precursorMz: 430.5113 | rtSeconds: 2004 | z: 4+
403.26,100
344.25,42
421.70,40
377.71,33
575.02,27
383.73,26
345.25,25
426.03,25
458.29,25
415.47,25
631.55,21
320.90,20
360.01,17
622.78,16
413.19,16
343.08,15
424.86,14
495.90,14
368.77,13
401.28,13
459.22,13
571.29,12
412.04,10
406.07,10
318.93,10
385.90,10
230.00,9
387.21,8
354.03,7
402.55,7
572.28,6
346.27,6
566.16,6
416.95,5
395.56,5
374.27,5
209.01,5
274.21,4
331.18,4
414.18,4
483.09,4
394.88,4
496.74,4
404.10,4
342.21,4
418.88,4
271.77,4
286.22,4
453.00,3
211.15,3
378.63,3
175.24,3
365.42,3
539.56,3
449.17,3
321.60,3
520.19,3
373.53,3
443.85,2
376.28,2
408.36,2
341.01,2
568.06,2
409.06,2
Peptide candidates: {"(+229.16)-AEAVRPHSALLAVR": "near certain"}
Modified residues: a TMT 6/10/11-plex tag on the N-terminus; Calculated monoisotopic mass: 1718.0154 Da; Intensity explained: 26%; Bonds covered: 6 of 13; Protein's organism: Homo sapiens; Neutral mass: 1718.016 Da
What each peak is:
  175.24 y1 +R
  274.21 y2 +V
  458.29 y4 +LA
  571.29 y5 +L
  495.90 b7++
  360.01 b8+++ +S
  575.02 b9++ +A
  383.73 b9+++
  631.55 b10++ +L
  421.70 b10+++
  572.28 y5 isotope

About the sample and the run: The sample under study is from Homo sapiens. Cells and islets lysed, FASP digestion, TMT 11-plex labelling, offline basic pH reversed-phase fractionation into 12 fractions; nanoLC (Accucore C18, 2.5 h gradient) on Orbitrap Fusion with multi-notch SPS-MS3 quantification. Digestion enzyme: trypsin. The fragmentation method was CID, and the measurements were made on Orbitrap Fusion. Fragment m/z values are accurate only to about 0.5.